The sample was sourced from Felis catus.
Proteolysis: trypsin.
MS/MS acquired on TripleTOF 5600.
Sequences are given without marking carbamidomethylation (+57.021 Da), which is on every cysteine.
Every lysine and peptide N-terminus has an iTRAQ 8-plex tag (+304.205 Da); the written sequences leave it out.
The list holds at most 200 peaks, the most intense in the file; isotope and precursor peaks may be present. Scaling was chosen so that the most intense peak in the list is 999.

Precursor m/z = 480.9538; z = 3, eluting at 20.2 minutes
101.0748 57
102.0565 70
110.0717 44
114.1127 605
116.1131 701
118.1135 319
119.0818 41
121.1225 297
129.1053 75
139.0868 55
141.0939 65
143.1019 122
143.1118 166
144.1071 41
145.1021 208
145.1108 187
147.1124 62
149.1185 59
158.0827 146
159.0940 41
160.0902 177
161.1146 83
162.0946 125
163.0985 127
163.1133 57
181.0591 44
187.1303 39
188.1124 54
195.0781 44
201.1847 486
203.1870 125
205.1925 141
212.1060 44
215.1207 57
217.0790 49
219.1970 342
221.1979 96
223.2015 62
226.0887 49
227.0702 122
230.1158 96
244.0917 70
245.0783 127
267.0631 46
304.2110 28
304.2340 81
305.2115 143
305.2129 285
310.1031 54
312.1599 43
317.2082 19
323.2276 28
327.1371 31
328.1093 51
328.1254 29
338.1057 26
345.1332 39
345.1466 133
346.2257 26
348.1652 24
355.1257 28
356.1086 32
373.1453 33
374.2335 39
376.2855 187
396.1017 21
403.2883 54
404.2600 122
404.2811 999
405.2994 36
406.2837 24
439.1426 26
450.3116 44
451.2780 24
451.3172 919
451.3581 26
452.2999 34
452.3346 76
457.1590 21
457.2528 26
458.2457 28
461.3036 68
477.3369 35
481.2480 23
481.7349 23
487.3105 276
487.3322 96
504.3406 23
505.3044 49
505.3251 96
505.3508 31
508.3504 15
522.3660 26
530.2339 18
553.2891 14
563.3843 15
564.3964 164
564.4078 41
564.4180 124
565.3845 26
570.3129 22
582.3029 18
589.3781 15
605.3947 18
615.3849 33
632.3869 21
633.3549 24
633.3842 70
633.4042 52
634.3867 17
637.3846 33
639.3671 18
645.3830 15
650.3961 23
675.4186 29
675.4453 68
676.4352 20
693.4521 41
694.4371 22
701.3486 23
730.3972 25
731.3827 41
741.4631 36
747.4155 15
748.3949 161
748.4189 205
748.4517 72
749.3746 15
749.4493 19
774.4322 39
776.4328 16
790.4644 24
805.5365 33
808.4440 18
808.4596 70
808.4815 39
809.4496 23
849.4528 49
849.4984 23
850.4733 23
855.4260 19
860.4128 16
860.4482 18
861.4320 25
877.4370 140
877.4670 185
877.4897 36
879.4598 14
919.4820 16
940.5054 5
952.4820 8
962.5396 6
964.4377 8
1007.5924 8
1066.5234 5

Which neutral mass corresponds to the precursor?
By the relation M = (m/z − 1.00728) × 3, M is 1439.840 Da.

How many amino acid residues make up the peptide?
7 amino acid residues.

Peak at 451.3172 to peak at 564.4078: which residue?
The gap amounts to 113.0906; the matching residue is leucine or isoleucine (L/I) at residue mass 113.0841.

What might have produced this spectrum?
VTQDELK
Match probability: 0.99

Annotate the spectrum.
451.3172 y1; 564.4078 y2; 693.4521 y3; 808.4815 y4; 404.2811 b1; 505.3251 b2; 633.3842 b3; 748.4189 b4; 877.4670 b5; 675.4453 y3-H2O; 676.4352 y3-NH3; 790.4644 y4-H2O; 487.3105 b2-H2O; 615.3849 b3-H2O; 730.3972 b4-H2O; 731.3827 b4-NH3; 860.4482 b5-NH3; 376.2855 a1; 477.3369 a2; 605.3947 a3; 102.0565 E immonium; 305.2129 tag ion; 114.1127 reporter ion; 116.1131 reporter ion; 118.1135 reporter ion; 121.1225 reporter ion; 634.3867 b3 isotope

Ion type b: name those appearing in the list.
b1, b2, b3, b4 and b5.

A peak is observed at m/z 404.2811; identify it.
m/z 404.2811 = b1; the first residue (V), charge 1+.

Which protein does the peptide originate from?
Nucleolin (NCL, A0ABI7ZIZ4), residues 448 to 454.

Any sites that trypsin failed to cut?
No missed sites.